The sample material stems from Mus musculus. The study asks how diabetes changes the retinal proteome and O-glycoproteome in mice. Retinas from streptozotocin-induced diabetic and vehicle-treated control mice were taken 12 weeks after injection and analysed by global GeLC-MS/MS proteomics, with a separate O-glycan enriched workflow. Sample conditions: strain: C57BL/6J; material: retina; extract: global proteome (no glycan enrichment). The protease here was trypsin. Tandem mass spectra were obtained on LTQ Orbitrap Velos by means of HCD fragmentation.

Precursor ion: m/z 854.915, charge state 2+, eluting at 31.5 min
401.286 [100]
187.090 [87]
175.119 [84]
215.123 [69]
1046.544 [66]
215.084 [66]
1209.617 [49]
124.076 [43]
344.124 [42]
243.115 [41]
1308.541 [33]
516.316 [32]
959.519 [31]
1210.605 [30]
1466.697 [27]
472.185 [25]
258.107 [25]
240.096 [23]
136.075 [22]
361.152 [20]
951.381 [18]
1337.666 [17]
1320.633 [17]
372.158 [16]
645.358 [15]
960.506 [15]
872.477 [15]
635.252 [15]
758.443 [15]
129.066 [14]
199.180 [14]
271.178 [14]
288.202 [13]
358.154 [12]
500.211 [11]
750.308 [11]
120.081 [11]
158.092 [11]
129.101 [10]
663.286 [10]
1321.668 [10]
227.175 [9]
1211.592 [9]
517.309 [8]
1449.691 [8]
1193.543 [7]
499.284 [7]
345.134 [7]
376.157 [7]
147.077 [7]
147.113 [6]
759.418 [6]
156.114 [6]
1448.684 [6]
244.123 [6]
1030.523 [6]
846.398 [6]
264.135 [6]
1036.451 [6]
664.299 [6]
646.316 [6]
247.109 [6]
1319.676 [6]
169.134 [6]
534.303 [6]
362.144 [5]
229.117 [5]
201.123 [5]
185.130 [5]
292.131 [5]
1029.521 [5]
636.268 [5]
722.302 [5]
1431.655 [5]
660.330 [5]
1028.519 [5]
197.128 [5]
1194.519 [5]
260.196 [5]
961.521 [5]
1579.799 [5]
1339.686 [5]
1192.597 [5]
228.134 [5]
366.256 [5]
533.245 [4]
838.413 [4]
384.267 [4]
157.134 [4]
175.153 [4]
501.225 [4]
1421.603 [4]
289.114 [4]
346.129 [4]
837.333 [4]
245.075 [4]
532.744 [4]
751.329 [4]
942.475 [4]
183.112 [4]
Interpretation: none found
Measured neutral mass: 1707.815 Da